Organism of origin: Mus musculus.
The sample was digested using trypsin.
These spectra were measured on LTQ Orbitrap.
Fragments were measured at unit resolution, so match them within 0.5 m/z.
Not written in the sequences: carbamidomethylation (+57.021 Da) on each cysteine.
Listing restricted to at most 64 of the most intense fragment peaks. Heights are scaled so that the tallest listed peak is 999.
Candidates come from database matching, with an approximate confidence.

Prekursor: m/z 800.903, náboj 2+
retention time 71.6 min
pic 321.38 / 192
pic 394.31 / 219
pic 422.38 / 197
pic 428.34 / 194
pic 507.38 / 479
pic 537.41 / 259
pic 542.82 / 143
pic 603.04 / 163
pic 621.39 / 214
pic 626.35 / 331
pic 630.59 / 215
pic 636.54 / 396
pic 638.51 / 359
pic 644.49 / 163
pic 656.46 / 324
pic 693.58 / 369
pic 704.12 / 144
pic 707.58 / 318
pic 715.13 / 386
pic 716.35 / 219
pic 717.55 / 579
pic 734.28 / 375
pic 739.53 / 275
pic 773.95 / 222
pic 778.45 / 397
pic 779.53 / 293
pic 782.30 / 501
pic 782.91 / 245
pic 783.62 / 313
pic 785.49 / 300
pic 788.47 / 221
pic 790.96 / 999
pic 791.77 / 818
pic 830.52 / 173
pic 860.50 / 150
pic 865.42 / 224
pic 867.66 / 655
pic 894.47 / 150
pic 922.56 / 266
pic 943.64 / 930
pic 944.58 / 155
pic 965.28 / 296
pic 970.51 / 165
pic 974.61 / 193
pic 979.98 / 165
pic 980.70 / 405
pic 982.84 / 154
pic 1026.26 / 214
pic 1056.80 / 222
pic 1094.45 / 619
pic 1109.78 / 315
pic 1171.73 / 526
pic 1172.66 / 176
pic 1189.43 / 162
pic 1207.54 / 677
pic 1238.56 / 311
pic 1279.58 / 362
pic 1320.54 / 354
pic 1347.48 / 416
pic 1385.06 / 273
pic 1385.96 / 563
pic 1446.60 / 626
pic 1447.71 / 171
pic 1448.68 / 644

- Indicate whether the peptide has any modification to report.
  Yes, it is modified: a heavy SILAC label on K13.

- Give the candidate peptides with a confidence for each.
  {"SQFEELCAELLQK(+6)": "99%"}

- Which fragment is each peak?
  b10 1207.54; y7 867.66; b12 1448.68; b9 1094.45; y11 1385.96; y4 507.38; y8 980.70; y5 636.54; b6 734.28; y11++ 693.58; b11 1320.54; y6 707.58; y9 1109.78; y10 1238.56; b8 965.28; y3 394.31; b5 621.39; b10-H2O 1189.43; b7 894.47